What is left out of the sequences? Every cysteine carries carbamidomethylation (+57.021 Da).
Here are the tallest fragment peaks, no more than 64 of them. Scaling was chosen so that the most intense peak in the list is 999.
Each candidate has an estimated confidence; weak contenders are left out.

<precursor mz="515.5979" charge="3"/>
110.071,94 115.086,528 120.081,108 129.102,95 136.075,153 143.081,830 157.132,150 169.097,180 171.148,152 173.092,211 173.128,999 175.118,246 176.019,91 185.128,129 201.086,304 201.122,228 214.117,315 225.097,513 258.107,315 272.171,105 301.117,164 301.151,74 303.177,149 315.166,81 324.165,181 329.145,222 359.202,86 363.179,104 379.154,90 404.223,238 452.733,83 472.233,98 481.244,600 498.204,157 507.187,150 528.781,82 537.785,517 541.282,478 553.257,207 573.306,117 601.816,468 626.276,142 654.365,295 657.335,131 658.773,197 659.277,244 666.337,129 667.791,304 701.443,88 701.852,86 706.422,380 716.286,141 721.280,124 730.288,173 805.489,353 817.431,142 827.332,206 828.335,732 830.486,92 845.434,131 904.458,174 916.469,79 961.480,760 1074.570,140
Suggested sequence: AAAEGAIGSYIHTGAR
P(correct): 0.99
Modifications: none | Calculated monoisotopic mass: 1543.7743 Da | Mass error: -1.6 ppm | Matched intensity: 53% | Bond coverage: 13 of 15 | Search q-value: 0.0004
Matched peaks: b_2 = 143.081 | y_9 = 961.480 | y_9(2+) = 481.244 | a_2 = 115.086 | y_10(2+) = 537.785 | y_5 = 541.282 | y_12(2+) = 601.816 | int. AEG = 258.107 | b_3 = 214.117 | int. AE = 201.086 | y_6 = 654.365 | y_1 = 175.118 | y_4 = 404.223 | int. AAEG = 329.145 | int. AE-CO = 173.092 | y_8 = 904.458 | immonium Y = 136.075 | int. AI-CO = 157.132 | y_3 = 303.177 | y_7 = 817.431 | y_10 = 1074.570 | y_13-H2O(2+) = 657.335 | int. AI = 185.128 | y_13(2+) = 666.337 | y_11(2+) = 573.306 | immonium H = 110.071 | y_14(2+) = 701.852 | y_8(2+) = 452.733 | y_10-H2O(2+) = 528.781

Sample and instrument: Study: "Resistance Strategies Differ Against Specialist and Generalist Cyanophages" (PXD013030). The sample: organism: Synechococcus; treatment: cyanophage infection. Proteolytic enzyme: trypsin. These are HCD spectra acquired on Q Exactive.